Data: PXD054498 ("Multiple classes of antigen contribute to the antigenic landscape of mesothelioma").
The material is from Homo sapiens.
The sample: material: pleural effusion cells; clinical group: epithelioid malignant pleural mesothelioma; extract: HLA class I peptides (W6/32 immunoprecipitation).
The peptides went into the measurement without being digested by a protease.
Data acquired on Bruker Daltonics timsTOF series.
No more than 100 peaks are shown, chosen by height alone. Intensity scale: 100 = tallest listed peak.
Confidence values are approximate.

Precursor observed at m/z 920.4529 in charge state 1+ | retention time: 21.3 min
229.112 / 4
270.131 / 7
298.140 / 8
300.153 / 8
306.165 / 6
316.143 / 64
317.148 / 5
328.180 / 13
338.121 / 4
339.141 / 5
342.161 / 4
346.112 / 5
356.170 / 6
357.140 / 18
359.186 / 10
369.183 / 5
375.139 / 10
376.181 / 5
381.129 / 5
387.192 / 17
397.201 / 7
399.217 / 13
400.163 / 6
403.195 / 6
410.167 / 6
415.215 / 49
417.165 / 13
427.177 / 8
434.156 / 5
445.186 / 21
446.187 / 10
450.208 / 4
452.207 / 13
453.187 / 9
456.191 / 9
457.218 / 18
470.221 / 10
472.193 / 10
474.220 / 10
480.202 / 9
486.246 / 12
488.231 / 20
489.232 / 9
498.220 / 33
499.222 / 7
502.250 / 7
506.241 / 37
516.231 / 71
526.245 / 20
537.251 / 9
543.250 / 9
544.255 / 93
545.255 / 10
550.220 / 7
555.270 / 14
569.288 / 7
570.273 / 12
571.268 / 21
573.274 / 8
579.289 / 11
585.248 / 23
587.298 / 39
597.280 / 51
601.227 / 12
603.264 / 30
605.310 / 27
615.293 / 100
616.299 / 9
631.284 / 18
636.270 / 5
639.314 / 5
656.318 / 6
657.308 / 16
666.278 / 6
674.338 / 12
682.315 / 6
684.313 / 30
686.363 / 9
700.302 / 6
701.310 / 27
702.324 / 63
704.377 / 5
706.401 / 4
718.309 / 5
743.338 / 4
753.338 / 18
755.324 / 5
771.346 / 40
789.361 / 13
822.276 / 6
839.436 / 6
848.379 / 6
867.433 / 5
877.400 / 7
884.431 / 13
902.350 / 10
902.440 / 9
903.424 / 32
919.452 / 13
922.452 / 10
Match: SEVVEASSL
Reliability: confident
Theoretical neutral mass: 919.4498 Da
Precursor error: -4.6 ppm
Protein match: Vesicle transport protein SFT2B (SFT2D2, O95562)
Organism: Homo sapiens
Labelled peaks: [(229.112, "internal-EV"), (300.153, "internal-VEA"), (306.165, "y3"), (316.143, "b3"), (317.148, "b3+i"), (328.180, "internal-EVV"), (359.186, "y4-H2O"), (397.201, "b4-H2O"), (399.217, "internal-VVEA"), (415.215, "b4"), (457.218, "internal-EVVE"), (488.231, "y5-H2O"), (489.232, "y5-H2O+i"), (506.241, "y5"), (526.245, "b5-H2O"), (544.255, "b5"), (545.255, "b5+i"), (587.298, "y6-H2O"), (597.280, "b6-H2O"), (605.310, "y6"), (615.293, "b6"), (616.299, "b6+i"), (674.338, "a7"), (684.313, "b7-H2O"), (686.363, "y7-H2O"), (702.324, "b7"), (704.377, "y7"), (771.346, "b8-H2O"), (789.361, "b8"), (902.440, "parent-H2O"), (903.424, "parent-NH3")]